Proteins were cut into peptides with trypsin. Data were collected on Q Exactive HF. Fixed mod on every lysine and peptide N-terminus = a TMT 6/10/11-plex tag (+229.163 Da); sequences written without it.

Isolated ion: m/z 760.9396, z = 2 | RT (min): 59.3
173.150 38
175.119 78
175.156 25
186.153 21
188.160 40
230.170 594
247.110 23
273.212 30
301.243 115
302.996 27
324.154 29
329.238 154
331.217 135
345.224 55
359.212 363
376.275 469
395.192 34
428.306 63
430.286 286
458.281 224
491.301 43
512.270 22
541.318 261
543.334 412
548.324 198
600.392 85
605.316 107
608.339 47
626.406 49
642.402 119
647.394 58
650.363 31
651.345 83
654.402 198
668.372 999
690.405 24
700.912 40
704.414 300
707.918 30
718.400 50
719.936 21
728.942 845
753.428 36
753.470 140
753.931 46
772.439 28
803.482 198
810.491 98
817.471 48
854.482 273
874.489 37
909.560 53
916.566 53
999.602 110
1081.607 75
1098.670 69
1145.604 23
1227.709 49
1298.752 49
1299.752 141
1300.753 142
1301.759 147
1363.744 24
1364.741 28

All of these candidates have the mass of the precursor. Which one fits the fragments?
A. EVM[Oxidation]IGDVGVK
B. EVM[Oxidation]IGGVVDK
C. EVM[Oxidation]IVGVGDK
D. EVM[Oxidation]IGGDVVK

Choose C, EVM[Oxidation]IVGVGDK.

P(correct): 0.99
Peaks accounted for: 376.275 -> y1 | 491.301 -> y2 | 548.324 -> y3 | 647.394 -> y4 | 704.414 -> y5 | 803.482 -> y6 | 916.566 -> y7 | 359.212 -> b1 | 458.281 -> b2 | 605.316 -> b3 | 718.400 -> b4 | 817.471 -> b5 | 874.489 -> b6 | 1145.604 -> b9 | 999.602 -> y8-CH4SO | 1098.670 -> y9-CH4SO | 541.318 -> b3-CH4SO | 654.402 -> b4-CH4SO | 753.470 -> b5-CH4SO | 810.491 -> b6-CH4SO | 909.560 -> b7-CH4SO | 1081.607 -> b9-CH4SO | 331.217 -> a1 | 430.286 -> a2 | 690.405 -> a4 | 728.942 -> prec-CH4SO^2 | 230.170 -> whole tag
Probable second peptide in the scan: VVDVPDPPEAVR, 2+, precursor 761.42. Ions: 175.119 -> y1 | 345.224 -> y3 | 428.306 -> b2 | 543.334 -> b3 | 642.402 -> b4 | 668.372 -> y6 | 854.482 -> b6